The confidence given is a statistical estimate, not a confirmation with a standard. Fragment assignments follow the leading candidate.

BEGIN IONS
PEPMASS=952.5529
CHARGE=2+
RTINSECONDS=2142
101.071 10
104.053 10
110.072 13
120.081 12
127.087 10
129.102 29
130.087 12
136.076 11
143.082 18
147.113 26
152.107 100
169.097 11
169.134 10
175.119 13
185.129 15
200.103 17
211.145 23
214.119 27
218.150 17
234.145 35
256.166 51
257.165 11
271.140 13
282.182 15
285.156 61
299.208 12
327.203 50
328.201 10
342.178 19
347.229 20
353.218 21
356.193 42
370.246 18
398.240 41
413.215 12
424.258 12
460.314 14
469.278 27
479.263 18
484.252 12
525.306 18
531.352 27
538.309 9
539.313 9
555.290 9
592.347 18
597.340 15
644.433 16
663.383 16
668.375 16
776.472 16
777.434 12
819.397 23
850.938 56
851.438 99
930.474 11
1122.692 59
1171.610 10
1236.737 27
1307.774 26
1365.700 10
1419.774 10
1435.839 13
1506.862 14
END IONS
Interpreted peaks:
y10 1122.692
b3 256.166
b4 327.203
b5 398.240
y2 234.145
y1-H2O 129.102
internal AAA 214.119
b6 469.278
y5 531.352
y11 1236.737
y12 1307.774
y1 147.113
y3 347.229
internal AAAQ 342.178
a5 370.246
b2 143.082
internal PNAK(+68.03) 479.263
internal PNAK(+68.03)I 592.347
b8 668.375
y6 644.433
internal PNAK(+68.03)IA 663.383
b7 597.340
y4 460.314
y14 1506.862
internal AAQ 271.140
y13 1435.839
a4 299.208
y1-NH3 130.087
Q immonium 101.071
Likeliest peptide: AAIAAAQANPNAK(+68.03)IALISK [0.99]
Mods: crotonylation on K13
Chemical formula: C85H146N24O25
Theoretical neutral mass: 1903.0891 Da
Bonds covered: 14 of 18
From protein: Fumarate reductase flavoprotein subunit (frdA, P00363)
Location: 20-38
Neutral mass: 1903.091 Da
Stretches of unproven order: P10-K13

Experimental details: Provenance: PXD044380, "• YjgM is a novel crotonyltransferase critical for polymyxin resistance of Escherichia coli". Biological source: Escherichia coli. Recorded for this sample: material: whole-cell protein; genotype: wild type; extract: crotonyl-lysine peptide enrichment. Proteolysis: trypsin. Spectra were recorded on Q Exactive using HCD fragmentation.